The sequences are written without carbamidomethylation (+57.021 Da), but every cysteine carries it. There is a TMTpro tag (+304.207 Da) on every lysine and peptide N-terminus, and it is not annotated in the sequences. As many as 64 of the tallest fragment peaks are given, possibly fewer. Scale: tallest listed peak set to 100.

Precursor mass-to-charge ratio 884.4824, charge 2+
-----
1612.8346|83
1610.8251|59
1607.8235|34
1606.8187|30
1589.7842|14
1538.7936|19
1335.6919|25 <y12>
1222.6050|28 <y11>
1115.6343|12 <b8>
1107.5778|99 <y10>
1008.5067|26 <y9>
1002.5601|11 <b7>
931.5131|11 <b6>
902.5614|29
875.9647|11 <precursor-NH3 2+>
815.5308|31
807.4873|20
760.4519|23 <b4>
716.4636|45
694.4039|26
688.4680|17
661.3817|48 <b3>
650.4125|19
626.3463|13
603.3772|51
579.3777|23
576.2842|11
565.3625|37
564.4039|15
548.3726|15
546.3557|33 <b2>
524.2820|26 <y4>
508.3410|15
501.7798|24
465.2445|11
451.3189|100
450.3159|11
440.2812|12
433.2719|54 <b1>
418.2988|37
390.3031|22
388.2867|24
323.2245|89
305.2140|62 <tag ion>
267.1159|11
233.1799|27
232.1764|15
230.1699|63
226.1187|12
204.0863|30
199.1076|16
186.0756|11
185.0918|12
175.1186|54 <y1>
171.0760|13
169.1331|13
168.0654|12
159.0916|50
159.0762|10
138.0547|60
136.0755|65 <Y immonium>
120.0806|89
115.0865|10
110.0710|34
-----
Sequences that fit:
#1 QIN(deam)VGNALEYVSR: 0.99
Molecular formula: C71[13C]7H127N19[15N]2O25 | Calculated monoisotopic mass: 1766.9488 Da | Explained intensity: 29% | Bonds covered: 9 of 12 | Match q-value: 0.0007 | Stretches of unproven order: G5-N6, Y10-S12

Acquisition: Species sampled: Homo sapiens. Digestion was done with trypsin. MS/MS on Orbitrap Exploris 480, fragmentation by HCD.